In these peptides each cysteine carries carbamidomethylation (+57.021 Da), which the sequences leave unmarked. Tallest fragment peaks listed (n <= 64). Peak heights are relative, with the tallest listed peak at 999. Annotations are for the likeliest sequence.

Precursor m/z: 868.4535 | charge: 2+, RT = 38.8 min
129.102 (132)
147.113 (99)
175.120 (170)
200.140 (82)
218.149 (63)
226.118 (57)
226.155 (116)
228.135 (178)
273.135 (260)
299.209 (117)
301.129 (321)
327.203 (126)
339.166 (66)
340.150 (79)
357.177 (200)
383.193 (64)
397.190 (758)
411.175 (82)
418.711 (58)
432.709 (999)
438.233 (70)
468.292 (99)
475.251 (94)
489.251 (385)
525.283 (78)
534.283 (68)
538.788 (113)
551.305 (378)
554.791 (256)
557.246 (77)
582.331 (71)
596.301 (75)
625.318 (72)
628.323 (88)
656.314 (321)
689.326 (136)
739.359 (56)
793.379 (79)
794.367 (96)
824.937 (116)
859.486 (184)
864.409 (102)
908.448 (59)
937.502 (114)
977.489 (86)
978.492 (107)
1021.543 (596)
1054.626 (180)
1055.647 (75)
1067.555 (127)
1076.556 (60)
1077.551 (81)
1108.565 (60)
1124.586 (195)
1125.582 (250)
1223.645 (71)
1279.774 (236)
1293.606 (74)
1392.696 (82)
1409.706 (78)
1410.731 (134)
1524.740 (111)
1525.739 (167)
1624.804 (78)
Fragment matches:
175.120,y1
551.305,y4
1108.565,y9
554.791,y9^2+
1409.706,y12
228.135,b3
327.203,b4
628.323,b7
534.283,y4-NH3
1293.606,y11-NH3
200.140,a3
299.209,a4
Top hit: AVGVVSDTELVN[Deamidated]GYRR, favoured
Precursor neutral mass: 1734.892 Da

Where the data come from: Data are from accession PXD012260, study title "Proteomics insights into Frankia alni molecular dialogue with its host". The sample comes from Frankia alni ACN14a. Sample details: strain: ACN14a. Proteins were subjected to digestion with trypsin. Instrument of acquisition: Q Exactive.